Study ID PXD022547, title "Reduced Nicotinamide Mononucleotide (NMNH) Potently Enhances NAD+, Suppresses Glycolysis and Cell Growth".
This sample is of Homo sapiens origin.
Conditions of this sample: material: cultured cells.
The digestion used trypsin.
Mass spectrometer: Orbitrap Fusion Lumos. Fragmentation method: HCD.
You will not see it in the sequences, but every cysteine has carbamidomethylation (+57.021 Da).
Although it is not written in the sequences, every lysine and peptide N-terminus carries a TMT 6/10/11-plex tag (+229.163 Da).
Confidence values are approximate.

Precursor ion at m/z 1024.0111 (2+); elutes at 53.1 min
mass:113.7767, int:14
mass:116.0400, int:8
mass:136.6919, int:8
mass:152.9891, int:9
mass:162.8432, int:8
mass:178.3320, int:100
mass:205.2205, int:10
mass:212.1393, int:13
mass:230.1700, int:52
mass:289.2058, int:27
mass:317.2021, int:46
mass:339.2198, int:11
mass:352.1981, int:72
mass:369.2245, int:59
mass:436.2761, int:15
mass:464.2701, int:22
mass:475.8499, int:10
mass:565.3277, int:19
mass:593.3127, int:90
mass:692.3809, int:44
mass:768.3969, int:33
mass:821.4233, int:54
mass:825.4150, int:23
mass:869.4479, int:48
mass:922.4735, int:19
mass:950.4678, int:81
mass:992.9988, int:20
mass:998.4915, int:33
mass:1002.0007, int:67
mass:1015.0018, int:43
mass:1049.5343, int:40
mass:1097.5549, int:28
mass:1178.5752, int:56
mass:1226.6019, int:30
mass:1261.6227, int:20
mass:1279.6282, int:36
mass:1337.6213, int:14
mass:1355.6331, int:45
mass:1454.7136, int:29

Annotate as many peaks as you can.
- y3 +PPR, 369.2245
- y7, 768.3969
- y8 +T, 869.4479
- y9 +E, 998.4915
- y10 +V, 1097.5549
- y11 +E, 1226.6019
- y12 +E, 1355.6331
- y13 +V, 1454.7136
- b1 +S, 317.2021
- b2 +F, 464.2701
- b3 +E, 593.3127
- b4 +V, 692.3809
- b5 +E, 821.4233
- b6 +E, 950.4678
- b7 +V, 1049.5343
- b8 +E, 1178.5752
- b9 +T, 1279.6282
- y3-NH3, 352.1981
- y12-H2O, 1337.6213
- b9-H2O, 1261.6227
- a1, 289.2058
- a2, 436.2761
- a6, 922.4735
- p-H2O++, 1015.0018
- whole tag, 230.1700

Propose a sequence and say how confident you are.
SFEVEEVETPNSTPPR
Estimated probability: 99%

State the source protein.
Septin-9 (SEPTIN9, Q9UHD8), residues 30 to 45.

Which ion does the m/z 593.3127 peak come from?
m/z 593.3127, ion b3, the first 3 residues (SFE), charge 1+.

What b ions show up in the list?
b1, b2, b3, b4, b5, b6, b7, b8 and b9.